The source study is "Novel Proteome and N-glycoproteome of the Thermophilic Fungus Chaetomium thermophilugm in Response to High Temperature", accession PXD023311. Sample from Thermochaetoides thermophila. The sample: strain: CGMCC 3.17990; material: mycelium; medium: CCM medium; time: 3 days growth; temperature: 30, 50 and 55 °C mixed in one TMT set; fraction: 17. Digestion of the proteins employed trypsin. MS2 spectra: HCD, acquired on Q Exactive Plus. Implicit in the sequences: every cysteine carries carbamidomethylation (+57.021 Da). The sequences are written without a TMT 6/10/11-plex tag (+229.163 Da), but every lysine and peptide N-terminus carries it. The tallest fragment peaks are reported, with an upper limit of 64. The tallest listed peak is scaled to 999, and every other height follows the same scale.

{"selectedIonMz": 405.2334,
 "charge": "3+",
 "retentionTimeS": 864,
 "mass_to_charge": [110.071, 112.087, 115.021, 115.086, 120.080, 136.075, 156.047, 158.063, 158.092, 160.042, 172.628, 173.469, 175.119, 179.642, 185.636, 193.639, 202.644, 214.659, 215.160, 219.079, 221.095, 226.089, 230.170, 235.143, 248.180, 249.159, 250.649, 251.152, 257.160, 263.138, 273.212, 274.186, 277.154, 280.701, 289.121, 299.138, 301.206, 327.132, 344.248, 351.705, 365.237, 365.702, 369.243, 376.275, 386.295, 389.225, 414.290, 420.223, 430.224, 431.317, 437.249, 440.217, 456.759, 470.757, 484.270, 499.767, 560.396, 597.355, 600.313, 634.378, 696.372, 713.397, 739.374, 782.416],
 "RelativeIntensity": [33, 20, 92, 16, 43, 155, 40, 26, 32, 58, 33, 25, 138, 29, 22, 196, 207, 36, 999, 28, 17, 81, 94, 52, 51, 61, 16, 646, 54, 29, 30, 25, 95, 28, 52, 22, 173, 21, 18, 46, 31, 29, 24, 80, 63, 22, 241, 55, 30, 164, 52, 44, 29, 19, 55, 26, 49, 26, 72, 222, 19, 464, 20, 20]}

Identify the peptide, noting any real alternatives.
RN(+0.98)LYYVR
Assignment confidence: 0.99

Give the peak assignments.
ion	m/z
Imm-R-NH3	112.087
Imm-Y	136.075
y(1)-NH3	158.092
y(1)	175.119
b(1)^2+	193.639
whole tag	230.170
b(2)^2+	251.152
y(2)-NH3	257.160
y(2)	274.186
b(4)^2+	389.225
y(3)-NH3	420.223
y(3)	437.249
int LYY	440.217
b(5)^2+	470.757
b(2)-NH3	484.270
b(3)-NH3	597.355
y(4)	600.313
y(5)-NH3	696.372
y(5)	713.397

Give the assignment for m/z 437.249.
Peak at m/z 437.249, assigned y(3): the last 3 residues (YVR), charge 1+.

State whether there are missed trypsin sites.
Yes; the enzyme missed 1, after R1.

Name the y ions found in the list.
y1, y2, y3, y4 and y5.